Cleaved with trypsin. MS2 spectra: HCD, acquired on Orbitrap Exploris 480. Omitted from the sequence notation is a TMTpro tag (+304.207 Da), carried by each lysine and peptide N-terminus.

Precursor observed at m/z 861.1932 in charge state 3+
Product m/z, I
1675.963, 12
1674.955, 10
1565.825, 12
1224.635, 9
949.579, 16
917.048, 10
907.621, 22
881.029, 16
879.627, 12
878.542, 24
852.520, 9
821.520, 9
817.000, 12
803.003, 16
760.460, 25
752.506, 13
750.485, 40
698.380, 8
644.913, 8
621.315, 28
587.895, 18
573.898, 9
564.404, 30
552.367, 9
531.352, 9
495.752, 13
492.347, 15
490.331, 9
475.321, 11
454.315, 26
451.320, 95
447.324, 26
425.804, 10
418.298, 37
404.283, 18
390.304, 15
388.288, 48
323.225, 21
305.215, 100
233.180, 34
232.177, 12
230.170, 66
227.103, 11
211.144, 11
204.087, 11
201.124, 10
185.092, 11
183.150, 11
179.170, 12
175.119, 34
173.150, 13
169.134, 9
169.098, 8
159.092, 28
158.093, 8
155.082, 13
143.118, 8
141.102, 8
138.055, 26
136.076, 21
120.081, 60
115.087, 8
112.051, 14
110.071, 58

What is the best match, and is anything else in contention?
{"LGKPGLGGSSGLAGAWLK": "near certain, 99%"}

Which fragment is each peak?
451.32	y(1)
564.40	y(2)
750.49	y(3)
821.52	y(4)
878.54	y(5)
949.58	y(6)
1674.96	y(15)
418.30	b(1)
475.32	b(2)
907.62	b(3)
454.32	b(3)++
531.35	b(5)++
587.90	b(6)++
644.91	b(8)++
760.46	b(11)++
817.00	b(12)++
852.52	b(13)++
881.03	b(14)++
390.30	a(1)
447.32	a(2)
879.63	a(3)
159.09	immonium W
305.22	whole tag
1675.96	y(15) isotope

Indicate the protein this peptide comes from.
Methylated-DNA--protein-cysteine methyltransferase (MGMT, P16455), residues 176 to 193.